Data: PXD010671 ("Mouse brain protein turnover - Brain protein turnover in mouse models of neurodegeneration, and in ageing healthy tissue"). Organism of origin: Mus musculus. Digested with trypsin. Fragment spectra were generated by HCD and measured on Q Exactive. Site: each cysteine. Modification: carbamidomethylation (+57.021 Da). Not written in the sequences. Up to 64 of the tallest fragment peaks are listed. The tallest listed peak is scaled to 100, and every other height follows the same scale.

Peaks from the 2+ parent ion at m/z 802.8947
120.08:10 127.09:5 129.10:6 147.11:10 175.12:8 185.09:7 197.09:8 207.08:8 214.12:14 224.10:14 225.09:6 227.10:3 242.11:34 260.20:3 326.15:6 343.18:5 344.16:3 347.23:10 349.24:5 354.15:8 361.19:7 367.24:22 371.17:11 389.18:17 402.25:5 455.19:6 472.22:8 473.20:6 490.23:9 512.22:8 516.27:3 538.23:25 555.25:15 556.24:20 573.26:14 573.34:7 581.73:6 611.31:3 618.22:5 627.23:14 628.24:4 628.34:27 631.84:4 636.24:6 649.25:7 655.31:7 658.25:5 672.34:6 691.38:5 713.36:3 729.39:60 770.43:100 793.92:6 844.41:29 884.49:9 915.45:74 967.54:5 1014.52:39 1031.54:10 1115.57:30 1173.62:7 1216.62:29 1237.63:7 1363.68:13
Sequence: [Delta:H(2)C(2)]-QSFTTVADTPENLR
How sure: fairly confident, 90%
Mods: an acetaldehyde adduct on the N-terminus; Calculated mass: 1603.7842 Da; Share of listed intensity explained: 53%; Bond coverage: 10 of 13; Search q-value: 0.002; Taxon: Mus musculus; Stretches of unproven order: Q1-S2, P10-E11, N12-L13
Matched peaks:
- y1, 175.12
- y3, 402.25
- y5, 628.34
- y6, 729.39
- y7, 844.41
- y8, 915.45
- y9, 1014.52
- y10, 1115.57
- y11, 1216.62
- y12, 1363.68
- b2, 242.11
- b3, 389.18
- b4, 490.23
- y5-NH3, 611.31
- b2-H2O, 224.10
- b2-NH3, 225.09
- b3-H2O, 371.17
- b4-H2O, 472.22
- b4-NH3, 473.20
- b6-H2O, 672.34
- a1, 127.09
- a2, 214.12
- a3, 361.19
- internal PE, 227.10
- imm(F), 120.08